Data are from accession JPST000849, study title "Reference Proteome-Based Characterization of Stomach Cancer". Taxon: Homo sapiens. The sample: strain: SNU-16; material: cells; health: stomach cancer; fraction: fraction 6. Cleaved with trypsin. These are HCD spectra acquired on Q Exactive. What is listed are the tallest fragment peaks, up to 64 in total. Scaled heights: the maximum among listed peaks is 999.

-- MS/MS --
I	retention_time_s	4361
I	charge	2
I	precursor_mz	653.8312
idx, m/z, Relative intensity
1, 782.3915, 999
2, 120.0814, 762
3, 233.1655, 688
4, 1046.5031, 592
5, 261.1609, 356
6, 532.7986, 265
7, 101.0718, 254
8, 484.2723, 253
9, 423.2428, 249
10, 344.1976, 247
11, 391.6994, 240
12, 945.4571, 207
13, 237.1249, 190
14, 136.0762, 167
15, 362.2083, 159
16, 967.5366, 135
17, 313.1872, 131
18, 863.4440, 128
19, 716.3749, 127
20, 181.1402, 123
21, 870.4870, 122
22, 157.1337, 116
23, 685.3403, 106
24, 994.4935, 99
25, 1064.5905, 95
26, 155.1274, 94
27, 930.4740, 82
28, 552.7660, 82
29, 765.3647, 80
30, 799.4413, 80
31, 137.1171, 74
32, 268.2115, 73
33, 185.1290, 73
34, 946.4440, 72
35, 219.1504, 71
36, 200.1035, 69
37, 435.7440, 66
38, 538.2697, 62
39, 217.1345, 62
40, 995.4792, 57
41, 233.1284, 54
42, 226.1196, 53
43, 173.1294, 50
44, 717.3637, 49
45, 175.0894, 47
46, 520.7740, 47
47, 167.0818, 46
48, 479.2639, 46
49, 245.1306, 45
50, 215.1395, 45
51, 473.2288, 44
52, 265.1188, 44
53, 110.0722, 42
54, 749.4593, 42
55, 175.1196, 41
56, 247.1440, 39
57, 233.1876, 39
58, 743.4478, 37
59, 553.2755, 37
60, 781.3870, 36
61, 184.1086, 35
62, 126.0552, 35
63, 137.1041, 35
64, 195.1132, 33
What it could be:
1) FITYPFDQNR(+6.02), probability 0.99
Error: +2.2 ppm; Explained intensity: 64%; Cleavages seen: 7 of 9; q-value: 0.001; From protein: RNA polymerase II-associated factor 1 homolog (PAF1, Q8N7H5); Position in protein: 48-57; Organism: Homo sapiens; Neutral mass: 1305.648 Da
Identified fragments: imm. Q 101.0718 | imm. F 120.0814 | imm. Y 136.0762 | y1 181.1402 | IT internal 215.1395 | PF-CO internal 217.1345 | a2 233.1655 | TY-CO internal 237.1249 | PF internal 245.1306 | b2 261.1609 | TY internal 265.1188 | b3-H2O 344.1976 | b3 362.2083 | y6^2 391.6994 | y3 423.2428 | y7^2 473.2288 | y4 538.2697 | y5 685.3403 | y6-NH3 765.3647 | y6 782.3915 | y7 945.4571 | y8 1046.5031